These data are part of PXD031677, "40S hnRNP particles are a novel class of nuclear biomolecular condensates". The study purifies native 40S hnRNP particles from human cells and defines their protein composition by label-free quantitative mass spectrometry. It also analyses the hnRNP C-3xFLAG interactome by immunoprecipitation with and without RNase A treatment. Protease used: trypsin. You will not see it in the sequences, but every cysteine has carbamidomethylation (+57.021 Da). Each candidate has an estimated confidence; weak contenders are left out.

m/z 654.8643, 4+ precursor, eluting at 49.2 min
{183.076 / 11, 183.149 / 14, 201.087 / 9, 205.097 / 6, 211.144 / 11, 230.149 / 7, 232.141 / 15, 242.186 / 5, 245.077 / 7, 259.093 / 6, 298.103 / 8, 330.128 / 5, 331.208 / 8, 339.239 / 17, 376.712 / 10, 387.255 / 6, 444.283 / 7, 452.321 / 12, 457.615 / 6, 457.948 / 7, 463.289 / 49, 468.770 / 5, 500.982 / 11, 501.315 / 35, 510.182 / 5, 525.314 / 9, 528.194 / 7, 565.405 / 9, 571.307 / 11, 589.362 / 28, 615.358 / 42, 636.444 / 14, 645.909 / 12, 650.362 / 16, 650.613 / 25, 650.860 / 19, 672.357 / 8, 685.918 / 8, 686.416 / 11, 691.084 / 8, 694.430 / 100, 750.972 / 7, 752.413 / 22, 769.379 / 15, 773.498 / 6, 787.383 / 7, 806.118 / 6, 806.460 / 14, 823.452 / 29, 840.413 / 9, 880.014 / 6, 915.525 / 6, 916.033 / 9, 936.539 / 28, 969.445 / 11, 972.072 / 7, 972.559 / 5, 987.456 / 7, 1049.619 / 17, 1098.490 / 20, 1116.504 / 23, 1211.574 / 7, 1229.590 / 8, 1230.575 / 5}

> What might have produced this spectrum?
EADETKLAEEIPLKILAHNGLVGR (99%)

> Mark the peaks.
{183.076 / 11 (b2-H2O), 183.149 / 14 (internal IP-CO), 201.087 / 9 (b2), 205.097 / 6 (unassigned), 211.144 / 11 (internal IP), 230.149 / 7 (internal TK), 232.141 / 15 (y2), 242.186 / 5 (internal KL), 245.077 / 7 (internal DE), 259.093 / 6 (internal EE), 298.103 / 8 (b3-H2O), 330.128 / 5 (internal AEE), 331.208 / 8 (y3), 339.239 / 17 (internal PLK), 376.712 / 10 (y7 2+), 387.255 / 6 (unassigned), 444.283 / 7 (unassigned), 452.321 / 12 (internal IPLK), 457.615 / 6 (unassigned), 457.948 / 7 (unassigned), 463.289 / 49 (y13 3+), 468.770 / 5 (y9 2+), 500.982 / 11 (y14 3+), 501.315 / 35 (y5), 510.182 / 5 (unassigned), 525.314 / 9 (y10 2+), 528.194 / 7 (b5-H2O), 565.405 / 9 (internal PLKIL), 571.307 / 11 (unassigned), 589.362 / 28 (y11 2+), 615.358 / 42 (y6), 636.444 / 14 (internal PLKILA), 645.909 / 12 (y12 2+), 650.362 / 16 (prec-H2O 4+), 650.613 / 25 (prec-NH3 4+), 650.860 / 19 (prec-NH3 4+ 13C), 672.357 / 8 (unassigned), 685.918 / 8 (y13-NH3 2+), 686.416 / 11 (y13-NH3 2+ 13C), 691.084 / 8 (y19 3+), 694.430 / 100 (y13 2+), 750.972 / 7 (y14 2+), 752.413 / 22 (y7), 769.379 / 15 (b7-H2O), 773.498 / 6 (unassigned), 787.383 / 7 (b7), 806.118 / 6 (y22 3+), 806.460 / 14 (unassigned), 823.452 / 29 (y8), 840.413 / 9 (b8-H2O), 880.014 / 6 (y16 2+), 915.525 / 6 (y17 2+), 916.033 / 9 (y17 2+ 13C), 936.539 / 28 (y9), 969.445 / 11 (b9-H2O), 972.072 / 7 (y18 2+), 972.559 / 5 (unassigned), 987.456 / 7 (b9), 1049.619 / 17 (y10), 1098.490 / 20 (b10-H2O), 1116.504 / 23 (b10), 1211.574 / 7 (b11-H2O), 1229.590 / 8 (b11), 1230.575 / 5 (unassigned)}

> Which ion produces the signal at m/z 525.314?
The peak at m/z 525.314 is y10 2+: the last 10 residues (ILAHNGLVGR), charge 2+.